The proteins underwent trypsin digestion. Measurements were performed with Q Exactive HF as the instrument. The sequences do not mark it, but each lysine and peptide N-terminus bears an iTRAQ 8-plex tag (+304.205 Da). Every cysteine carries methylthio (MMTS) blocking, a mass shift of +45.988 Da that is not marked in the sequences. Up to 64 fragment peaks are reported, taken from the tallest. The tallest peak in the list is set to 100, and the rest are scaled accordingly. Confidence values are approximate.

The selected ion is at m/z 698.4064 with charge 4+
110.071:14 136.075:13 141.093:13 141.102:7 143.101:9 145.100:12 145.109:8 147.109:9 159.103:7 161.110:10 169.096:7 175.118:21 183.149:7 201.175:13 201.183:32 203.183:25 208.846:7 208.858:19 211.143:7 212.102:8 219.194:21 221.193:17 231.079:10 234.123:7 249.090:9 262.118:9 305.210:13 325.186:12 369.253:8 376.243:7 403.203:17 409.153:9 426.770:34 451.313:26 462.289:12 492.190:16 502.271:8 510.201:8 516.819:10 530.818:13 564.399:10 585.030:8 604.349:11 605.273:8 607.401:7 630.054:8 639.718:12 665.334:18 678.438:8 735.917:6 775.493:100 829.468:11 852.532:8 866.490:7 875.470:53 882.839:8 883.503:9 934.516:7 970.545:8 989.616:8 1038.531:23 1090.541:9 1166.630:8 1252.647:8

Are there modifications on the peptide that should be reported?
No, nothing to report.

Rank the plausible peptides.
KDAHFLKYPIYVGGNR
Conf.: very high

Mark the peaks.
y8 = 875.470, b2^2 = 426.770, y9 = 1038.531, y1 = 175.118, y6 = 665.334, y4 = 403.203, H immonium = 110.071, Y immonium = 136.075, intact tag = 305.210, b4^2 = 530.818, b3^2 = 462.289, b5^2 = 604.349, y5 = 502.271, b7^3 = 585.030, b1^2 = 369.253, b2 = 852.532, y13^2 = 934.516, y10^2 = 735.917

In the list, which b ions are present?
b1, b2, b3, b4, b5 and b7.

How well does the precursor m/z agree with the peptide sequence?
theoretical_mz=698.4100; error=-5.2 ppm.

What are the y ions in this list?
y1, y4, y5, y6, y8, y9, y10 and y13.